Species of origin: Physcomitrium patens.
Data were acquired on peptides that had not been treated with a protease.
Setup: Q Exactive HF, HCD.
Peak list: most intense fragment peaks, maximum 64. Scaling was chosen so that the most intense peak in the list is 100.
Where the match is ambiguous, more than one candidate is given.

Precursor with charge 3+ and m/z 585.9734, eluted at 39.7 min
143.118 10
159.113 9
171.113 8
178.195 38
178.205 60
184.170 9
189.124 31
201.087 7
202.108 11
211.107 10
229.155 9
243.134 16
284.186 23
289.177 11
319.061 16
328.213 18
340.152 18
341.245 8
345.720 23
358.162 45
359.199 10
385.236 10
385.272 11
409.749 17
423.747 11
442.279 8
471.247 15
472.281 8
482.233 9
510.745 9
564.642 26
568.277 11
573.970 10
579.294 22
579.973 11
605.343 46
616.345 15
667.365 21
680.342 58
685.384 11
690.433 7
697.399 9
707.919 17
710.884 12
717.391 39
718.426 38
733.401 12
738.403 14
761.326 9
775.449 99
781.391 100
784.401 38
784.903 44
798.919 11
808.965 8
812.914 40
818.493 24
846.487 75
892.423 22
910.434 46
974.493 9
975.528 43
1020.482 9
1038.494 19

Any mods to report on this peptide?
Yep: oxidation on M14.

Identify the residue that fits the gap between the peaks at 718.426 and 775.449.
The observed gap, 57.023, agrees with the residue mass of glycine (G), 57.021.

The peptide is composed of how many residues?
16 residues.

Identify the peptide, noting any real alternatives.
SVRVYLGAETTRSM[Oxidation]GL (confidence 0.99)

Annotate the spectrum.
| m/z | ion |
|---|---|
| 159.113 | a2+ |
| 171.113 | y2-H2O+ |
| 189.124 | y2+ |
| 201.087 | int. AE |
| 423.747 | b8++ |
| 442.279 | b4+ |
| 482.233 | y9-H2O++ |
| 510.745 | y10-H2O++ |
| 564.642 | precursor-CH4SO+++ |
| 579.294 | y5+ |
| 579.973 | precursor-H2O+++ |
| 605.343 | b5+ |
| 616.345 | y6-CH4SO+ |
| 667.365 | b12++ |
| 680.342 | y6+ |
| 690.433 | a6+ |
| 710.884 | b13++ |
| 717.391 | y7-CH4SO+ |
| 718.426 | b6+ |
| 775.449 | b7+ |
| 781.391 | y7+ |
| 784.401 | b14++ |
| 784.903 | b14++ isotope |
| 812.914 | b15++ |
| 818.493 | a8+ |
| 846.487 | b8+ |
| 892.423 | y8-H2O+ |
| 910.434 | y8+ |
| 974.493 | y10-CH4SO+ |
| 975.528 | b9+ |
| 1020.482 | y10-H2O+ |
| 1038.494 | y10+ |

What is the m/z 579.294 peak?
Ion y5+ is the peak at m/z 579.294: the last 5 residues (RSMGL), charge 1+.

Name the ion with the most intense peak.
Peak at m/z 781.391, assigned y7+: the last 7 residues (TTRSMGL), charge 1+.

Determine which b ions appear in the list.
b4, b5, b6, b7, b8, b9, b12, b13, b14 and b15.